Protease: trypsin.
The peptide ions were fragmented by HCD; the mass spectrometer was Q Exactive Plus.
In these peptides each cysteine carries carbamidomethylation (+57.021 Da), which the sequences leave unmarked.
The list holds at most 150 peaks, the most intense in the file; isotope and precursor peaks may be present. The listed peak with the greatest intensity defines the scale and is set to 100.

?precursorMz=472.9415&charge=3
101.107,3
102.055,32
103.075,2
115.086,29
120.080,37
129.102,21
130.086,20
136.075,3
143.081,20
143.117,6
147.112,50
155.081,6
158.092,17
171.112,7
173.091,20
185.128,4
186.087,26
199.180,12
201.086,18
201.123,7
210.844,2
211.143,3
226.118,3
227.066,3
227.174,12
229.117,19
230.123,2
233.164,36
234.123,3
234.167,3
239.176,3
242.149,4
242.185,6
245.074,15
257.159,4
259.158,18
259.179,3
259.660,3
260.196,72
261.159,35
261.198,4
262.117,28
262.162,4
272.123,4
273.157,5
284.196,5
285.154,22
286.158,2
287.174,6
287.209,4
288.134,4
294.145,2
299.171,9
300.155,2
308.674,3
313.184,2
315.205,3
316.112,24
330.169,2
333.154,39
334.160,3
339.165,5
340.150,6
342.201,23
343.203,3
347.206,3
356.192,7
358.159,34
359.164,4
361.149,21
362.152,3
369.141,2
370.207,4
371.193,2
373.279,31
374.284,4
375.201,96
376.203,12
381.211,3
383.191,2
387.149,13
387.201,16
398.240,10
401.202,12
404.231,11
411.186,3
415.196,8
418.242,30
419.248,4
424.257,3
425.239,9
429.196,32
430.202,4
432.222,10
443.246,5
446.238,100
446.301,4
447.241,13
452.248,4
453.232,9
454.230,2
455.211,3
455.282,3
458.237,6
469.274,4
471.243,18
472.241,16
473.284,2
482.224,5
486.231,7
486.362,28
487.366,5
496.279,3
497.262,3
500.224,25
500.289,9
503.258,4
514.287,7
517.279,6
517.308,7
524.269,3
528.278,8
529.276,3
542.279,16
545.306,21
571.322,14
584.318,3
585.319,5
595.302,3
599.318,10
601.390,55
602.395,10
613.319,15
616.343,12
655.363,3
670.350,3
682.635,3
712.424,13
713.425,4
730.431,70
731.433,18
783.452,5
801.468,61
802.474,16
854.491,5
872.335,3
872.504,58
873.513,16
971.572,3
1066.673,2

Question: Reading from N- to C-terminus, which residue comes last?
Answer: The residue is lysine (K).

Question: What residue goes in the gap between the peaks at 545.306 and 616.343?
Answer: Between the peaks lies a gap of 71.037, matching alanine (A), for which the residue mass is 71.037.

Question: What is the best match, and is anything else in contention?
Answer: LFNAVAAEDLIIK
Estimated probability: 99%

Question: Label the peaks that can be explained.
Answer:
101.107: imm(K)
102.055: imm(E)
115.086: int. AA-CO
120.080: imm(F)
129.102: y1-H2O
130.086: y1-NH3
143.081: int. AA
143.117: int. AV-CO
147.112: y1
158.092: int. NA-CO
171.112: int. AV
173.091: int. AE-CO
186.087: int. NA
199.180: int. LI-CO
201.086: int. AE
201.123: int. DL-CO
227.066: int. ED-H2O
227.174: int. LI
229.117: int. DL
230.123: int. DL M+1
233.164: a2
234.123: int. FN-CO
234.167: a2 M+1
242.149: int. AVA
242.185: y2-H2O
245.074: int. ED
260.196: y2
261.159: b2
261.198: y2 M+1
262.117: int. FN
262.162: b2 M+1
272.123: int. AAE
285.154: int. NAV
286.158: int. NAV M+1
313.184: int. AVAA
316.112: int. AED
333.154: int. FNA
334.160: int. FNA M+1
340.150: int. EDL-H2O
342.201: int. DLI
343.203: int. DLI M+1
347.206: a3
356.192: int. NAVA
358.159: int. EDL
359.164: int. EDL M+1
371.193: int. VAAE
373.279: y3
374.284: y3 M+1
375.201: b3
376.203: b3 M+1
387.149: int. AAED
418.242: a4
419.248: a4 M+1
429.196: int. AEDL
430.202: int. AEDL M+1
432.222: int. FNAV
446.238: b4
447.241: b4 M+1
455.282: int. DLII
471.243: int. EDLI
486.362: y4
487.366: y4 M+1
517.308: a5
528.278: b5-NH3
545.306: b5
599.318: b6-NH3
601.390: y5
602.395: y5 M+1
616.343: b6
670.350: b7-NH3
712.424: y6-H2O
713.425: y6-H2O M+1
730.431: y6
731.433: y6 M+1
783.452: y7-H2O
801.468: y7
802.474: y7 M+1
854.491: y8-H2O
872.504: y8
873.513: y8 M+1
971.572: y9